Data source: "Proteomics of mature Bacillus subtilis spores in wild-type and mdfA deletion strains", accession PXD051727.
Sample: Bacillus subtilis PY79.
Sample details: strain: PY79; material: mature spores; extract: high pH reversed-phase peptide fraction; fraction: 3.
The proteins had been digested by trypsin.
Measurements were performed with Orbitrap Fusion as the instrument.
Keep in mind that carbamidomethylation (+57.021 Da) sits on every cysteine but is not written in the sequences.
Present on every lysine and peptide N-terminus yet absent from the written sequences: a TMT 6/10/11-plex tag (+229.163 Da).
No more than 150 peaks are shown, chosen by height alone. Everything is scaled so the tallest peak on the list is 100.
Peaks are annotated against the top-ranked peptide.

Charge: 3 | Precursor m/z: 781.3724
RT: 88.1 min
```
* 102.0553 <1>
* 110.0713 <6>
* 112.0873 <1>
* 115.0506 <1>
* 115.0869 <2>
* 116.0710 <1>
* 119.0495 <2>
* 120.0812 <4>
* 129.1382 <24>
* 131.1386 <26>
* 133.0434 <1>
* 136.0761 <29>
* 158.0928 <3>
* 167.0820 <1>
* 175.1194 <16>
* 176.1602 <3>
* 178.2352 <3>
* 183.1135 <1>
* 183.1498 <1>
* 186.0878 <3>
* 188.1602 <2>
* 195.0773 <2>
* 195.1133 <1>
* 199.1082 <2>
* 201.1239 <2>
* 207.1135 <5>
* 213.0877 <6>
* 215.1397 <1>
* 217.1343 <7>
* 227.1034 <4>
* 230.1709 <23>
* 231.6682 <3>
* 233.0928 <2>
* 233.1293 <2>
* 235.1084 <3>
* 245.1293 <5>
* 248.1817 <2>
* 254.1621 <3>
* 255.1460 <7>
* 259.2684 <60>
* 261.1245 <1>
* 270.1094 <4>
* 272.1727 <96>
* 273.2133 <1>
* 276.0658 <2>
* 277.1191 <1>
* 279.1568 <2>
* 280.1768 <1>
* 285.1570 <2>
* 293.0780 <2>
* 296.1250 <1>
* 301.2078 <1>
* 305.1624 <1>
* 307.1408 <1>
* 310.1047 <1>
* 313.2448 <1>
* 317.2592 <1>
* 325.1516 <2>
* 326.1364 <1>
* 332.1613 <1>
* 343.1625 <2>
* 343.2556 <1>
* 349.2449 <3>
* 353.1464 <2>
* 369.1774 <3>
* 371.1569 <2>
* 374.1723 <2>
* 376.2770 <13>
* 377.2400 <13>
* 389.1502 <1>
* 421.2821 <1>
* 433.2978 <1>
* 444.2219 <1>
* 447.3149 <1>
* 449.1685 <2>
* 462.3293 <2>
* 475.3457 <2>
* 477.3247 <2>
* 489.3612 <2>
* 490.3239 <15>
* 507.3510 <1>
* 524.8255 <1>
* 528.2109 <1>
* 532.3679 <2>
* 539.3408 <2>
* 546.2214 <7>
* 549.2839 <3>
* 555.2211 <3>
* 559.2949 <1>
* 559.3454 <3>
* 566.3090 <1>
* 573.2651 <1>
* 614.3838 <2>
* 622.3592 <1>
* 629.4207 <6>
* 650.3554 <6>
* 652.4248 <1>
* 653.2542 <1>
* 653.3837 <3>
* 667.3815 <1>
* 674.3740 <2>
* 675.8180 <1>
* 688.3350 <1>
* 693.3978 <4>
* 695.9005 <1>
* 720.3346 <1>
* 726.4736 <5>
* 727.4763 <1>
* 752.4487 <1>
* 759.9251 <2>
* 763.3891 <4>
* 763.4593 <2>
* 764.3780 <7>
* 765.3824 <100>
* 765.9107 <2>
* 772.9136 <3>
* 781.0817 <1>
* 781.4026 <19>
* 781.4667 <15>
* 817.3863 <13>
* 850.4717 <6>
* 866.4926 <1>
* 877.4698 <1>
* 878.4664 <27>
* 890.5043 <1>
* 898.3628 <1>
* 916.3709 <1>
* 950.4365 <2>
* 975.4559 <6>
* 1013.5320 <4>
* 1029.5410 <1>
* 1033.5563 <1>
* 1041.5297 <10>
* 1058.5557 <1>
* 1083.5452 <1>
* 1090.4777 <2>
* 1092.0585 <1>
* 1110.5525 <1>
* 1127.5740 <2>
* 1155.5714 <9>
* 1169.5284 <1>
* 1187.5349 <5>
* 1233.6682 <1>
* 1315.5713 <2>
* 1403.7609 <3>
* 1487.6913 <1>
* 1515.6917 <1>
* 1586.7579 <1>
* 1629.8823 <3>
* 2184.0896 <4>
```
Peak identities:
imm(E)	102.0553
imm(R-17)	112.0873
imm(F)	120.0812
tag reporter	129.1382
tag reporter	131.1386
imm(C(cam))	133.0434
imm(Y)	136.0761
y1-17	158.0928
y1	175.1194
int TP	199.1082
int PD	213.0877
int PF-28	217.1343
tag ion	230.1709
int PF	245.1293
y2-18	254.1621
y2-17	255.1460
int PDG	270.1094
y2	272.1727
int CD	276.0658
int FE	277.1191
a1	349.2449
int PDGT	371.1569
int PFE	374.1723
b1	377.2400
int ICD	389.1502
y4	444.2219
int FEGD	449.1685
a2	462.3293
b2	490.3239
int PFEGD	546.2214
y5	573.2651
a3	622.3592
b3	650.3554
y6	720.3346
b4	765.3824
y7	817.3863
a5	850.4717
b5	878.4664
y9	975.4559
a6	1013.5320
b6	1041.5297
y10	1090.4777
a7	1127.5740
b7	1155.5714
y11-18	1169.5284
y11	1187.5349
Sequence: FICDIYNPDGTPFEGDPR
Conf.: high
PTMs: only the fixed ones | Chemical formula: C102[13C]4H153N24[15N]O33S | Monoisotopic mass: 2341.0888 Da | Share of listed intensity explained: 63% | From protein: Glutamine synthetase (glnA, P12425) | Taxon: Bacillus subtilis | Precursor neutral mass: 2341.095 Da | Order not shown by the fragments: G10-T11, G15-D16